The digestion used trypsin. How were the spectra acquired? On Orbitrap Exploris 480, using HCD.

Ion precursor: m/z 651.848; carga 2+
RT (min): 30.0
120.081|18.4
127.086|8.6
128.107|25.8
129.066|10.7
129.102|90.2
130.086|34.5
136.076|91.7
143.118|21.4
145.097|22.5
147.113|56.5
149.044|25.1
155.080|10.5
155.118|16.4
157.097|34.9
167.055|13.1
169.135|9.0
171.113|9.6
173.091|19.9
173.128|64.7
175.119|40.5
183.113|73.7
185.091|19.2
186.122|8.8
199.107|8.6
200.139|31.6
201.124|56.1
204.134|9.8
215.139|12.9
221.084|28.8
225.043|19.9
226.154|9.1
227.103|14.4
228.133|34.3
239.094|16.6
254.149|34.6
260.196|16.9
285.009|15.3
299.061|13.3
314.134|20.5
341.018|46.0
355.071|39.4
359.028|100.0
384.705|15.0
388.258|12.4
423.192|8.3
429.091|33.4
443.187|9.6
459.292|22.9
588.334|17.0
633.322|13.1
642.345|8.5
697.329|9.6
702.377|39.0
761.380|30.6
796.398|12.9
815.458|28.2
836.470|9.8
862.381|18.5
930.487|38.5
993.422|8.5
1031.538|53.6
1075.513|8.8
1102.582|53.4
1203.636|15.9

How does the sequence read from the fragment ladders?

Taking the precursor at m/z 651.848 with its charge of 2+, we get a neutral mass of 1301.681 Da.

The y series goes from the C-terminus, and its starting value is water plus a proton (19.018):
y1 147.113: +128.095 = K
y2 260.196: +113.083 = L/I
y3 388.258: +128.062 = Q
y4 459.292: +71.034 = A
y5 588.334: +129.042 = E
y6 702.377: +114.043 = N
y7 815.458: +113.081 = L/I
y8 930.487: +115.029 = D
y9 1031.538: +101.051 = T
y10 1102.582: +71.044 = A
y11 1203.636: +101.054 = T
From the final y ion to the full peptide (MH+): 99.05 = V

Assigned peptide VTATDINEAQLK, theoretical mass 1301.683 Da. The ladders do not distinguish L from I.

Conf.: 0.99
Fragment matches: 147.113 y1; 260.196 y2; 388.258 y3; 459.292 y4; 588.334 y5; 702.377 y6; 815.458 y7; 930.487 y8; 1031.538 y9; 1102.582 y10; 1203.636 y11; 201.124 b2; 129.102 y1-H2O; 130.086 y1-NH3; 183.113 b2-H2O; 254.149 b3-H2O; 173.128 a2; 443.187 internal NEAQ